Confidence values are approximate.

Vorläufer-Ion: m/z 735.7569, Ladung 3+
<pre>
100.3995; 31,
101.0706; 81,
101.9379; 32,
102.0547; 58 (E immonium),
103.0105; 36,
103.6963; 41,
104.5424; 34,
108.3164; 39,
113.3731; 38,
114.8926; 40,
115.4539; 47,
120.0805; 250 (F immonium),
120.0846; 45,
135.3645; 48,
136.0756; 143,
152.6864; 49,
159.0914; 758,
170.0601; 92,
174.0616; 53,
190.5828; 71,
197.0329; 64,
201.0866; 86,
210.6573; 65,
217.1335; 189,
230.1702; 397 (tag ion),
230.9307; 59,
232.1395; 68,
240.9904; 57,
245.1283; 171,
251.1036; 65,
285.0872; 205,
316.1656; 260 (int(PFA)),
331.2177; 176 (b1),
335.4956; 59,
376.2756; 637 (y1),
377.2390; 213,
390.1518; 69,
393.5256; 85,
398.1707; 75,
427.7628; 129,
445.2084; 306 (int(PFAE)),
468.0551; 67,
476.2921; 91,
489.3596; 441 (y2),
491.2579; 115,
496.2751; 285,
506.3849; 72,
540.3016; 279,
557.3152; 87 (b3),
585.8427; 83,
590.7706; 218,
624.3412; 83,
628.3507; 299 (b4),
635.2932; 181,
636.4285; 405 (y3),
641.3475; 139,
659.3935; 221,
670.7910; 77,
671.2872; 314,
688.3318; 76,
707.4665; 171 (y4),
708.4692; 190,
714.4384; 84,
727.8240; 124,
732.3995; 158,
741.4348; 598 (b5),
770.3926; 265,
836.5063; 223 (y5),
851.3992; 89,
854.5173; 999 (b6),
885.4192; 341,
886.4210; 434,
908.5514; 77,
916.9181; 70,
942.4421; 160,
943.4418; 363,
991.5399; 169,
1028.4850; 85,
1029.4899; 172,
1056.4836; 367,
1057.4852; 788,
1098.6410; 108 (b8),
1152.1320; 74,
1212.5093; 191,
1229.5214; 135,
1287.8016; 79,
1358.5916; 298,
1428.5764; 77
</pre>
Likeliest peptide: (tmt)-TPEALLPFAEAEAFLK(tmt)
Estimated probability: 0.99
Other possibilities: none
Modified residues: a TMT 6/10/11-plex tag on the N-terminus and a TMT 6/10/11-plex tag on K16
Chemical formula: C99[13C]8H167N19[15N]2O28
Calculated mass: 2204.2499 Da
Precursor mass error: -0.4 ppm
Cleavages seen: 11 of 15
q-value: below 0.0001
Protein: MAP7 domain containing 1 (MAP7D1, A0ABI7YBN2)
Residues: 815-830
Measured neutral mass: 2204.249 Da
Residues the ladder does not order: P2-E3, P7-F8, A9-A11

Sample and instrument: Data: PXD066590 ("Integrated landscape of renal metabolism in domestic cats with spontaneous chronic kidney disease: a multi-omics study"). Material from Felis catus was analysed. Sample details: material: kidney medulla. The digest was prepared with trypsin. Instrument used: Orbitrap Fusion Lumos.